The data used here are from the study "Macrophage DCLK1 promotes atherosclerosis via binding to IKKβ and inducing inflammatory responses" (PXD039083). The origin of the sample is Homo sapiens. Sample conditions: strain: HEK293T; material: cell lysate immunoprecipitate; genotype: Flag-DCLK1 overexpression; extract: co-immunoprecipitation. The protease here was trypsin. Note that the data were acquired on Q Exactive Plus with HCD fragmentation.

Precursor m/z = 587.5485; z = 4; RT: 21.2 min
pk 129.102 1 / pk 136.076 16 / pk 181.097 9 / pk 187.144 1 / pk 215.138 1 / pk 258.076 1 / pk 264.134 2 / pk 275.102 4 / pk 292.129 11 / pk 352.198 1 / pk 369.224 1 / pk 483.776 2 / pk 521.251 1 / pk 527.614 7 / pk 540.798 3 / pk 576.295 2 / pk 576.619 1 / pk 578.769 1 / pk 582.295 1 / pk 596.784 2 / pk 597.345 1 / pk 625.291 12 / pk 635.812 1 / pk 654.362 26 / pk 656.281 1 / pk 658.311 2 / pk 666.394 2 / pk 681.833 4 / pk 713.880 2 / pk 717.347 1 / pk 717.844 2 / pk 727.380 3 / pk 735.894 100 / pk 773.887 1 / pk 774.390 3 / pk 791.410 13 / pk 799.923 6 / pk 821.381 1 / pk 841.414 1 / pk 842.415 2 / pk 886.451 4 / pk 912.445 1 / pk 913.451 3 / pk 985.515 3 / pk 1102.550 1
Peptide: LGTEKEVEVIGGADKYHSVC[Carbamidomethyl]R
Reliability: fairly confident
Modified residues: carbamidomethylation on C20; Calculated mass: 2346.1638 Da; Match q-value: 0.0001; Protein's organism: Homo sapiens; Neutral mass: 2346.165 Da
Peak assignments:
pk 129.102 1 "?" / pk 136.076 16 "immonium Y" / pk 181.097 9 "?" / pk 187.144 1 "?" / pk 215.138 1 "?" / pk 258.076 1 "?" / pk 264.134 2 "?" / pk 275.102 4 "?" / pk 292.129 11 "?" / pk 352.198 1 "?" / pk 369.224 1 "?" / pk 483.776 2 "?" / pk 521.251 1 "y4" / pk 527.614 7 "?" / pk 540.798 3 "b10-H2O++" / pk 576.295 2 "?" / pk 576.619 1 "?" / pk 578.769 1 "?" / pk 582.295 1 "?" / pk 596.784 2 "y10++" / pk 597.345 1 "?" / pk 625.291 12 "y11++" / pk 635.812 1 "?" / pk 654.362 26 "?" / pk 656.281 1 "?" / pk 658.311 2 "y5" / pk 666.394 2 "?" / pk 681.833 4 "y12++" / pk 713.880 2 "?" / pk 717.347 1 "?" / pk 717.844 2 "?" / pk 727.380 3 "?" / pk 735.894 100 "?" / pk 773.887 1 "?" / pk 774.390 3 "?" / pk 791.410 13 "?" / pk 799.923 6 "?" / pk 821.381 1 "y6" / pk 841.414 1 "?" / pk 842.415 2 "?" / pk 886.451 4 "b8" / pk 912.445 1 "?" / pk 913.451 3 "?" / pk 985.515 3 "b9" / pk 1102.550 1 "?"